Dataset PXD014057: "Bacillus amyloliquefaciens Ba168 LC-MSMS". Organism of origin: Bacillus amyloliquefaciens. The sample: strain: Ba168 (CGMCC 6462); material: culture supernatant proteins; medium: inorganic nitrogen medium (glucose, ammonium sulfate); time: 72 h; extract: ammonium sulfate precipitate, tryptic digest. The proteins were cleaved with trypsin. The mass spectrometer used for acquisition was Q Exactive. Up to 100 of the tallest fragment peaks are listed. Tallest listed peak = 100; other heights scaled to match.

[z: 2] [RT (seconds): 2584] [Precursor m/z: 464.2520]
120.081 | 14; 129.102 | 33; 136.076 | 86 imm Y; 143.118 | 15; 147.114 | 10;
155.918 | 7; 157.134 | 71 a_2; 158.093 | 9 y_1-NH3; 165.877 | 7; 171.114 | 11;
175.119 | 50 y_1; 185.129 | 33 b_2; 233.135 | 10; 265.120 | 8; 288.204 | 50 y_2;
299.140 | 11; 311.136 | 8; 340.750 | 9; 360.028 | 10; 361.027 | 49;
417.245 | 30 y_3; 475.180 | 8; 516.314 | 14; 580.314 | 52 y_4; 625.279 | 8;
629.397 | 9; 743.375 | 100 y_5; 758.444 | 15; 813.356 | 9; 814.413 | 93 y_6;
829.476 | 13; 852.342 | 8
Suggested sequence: IAYYEIR
Estimated probability: 99%
Precursor error: +3.5 ppm
Cleavages seen: 6 of 6
Peptide ends: one end was not made by the enzyme